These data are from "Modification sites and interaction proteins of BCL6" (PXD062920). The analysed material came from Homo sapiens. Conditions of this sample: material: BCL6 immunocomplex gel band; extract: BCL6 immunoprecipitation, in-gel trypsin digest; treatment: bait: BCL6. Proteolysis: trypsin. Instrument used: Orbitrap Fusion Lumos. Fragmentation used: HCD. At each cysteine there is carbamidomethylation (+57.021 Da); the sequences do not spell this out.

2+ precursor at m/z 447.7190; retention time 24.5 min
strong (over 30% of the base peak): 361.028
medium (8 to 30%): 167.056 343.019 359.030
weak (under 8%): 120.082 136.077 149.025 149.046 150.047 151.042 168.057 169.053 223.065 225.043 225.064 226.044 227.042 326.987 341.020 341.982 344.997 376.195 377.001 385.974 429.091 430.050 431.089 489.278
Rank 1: EEFLNSR
Confidence: 0.90
PTMs: none; Formula: C38H59N11O14; Calculated mass: 893.4243 Da; Mass error: -0.9 ppm; Cleavages seen: 2 of 6; Neutral mass: 893.423 Da; Order not shown by the fragments: E1-F3, N5-R7
Matched peaks: immonium F (120.082), y3 (376.195), y4 (489.278)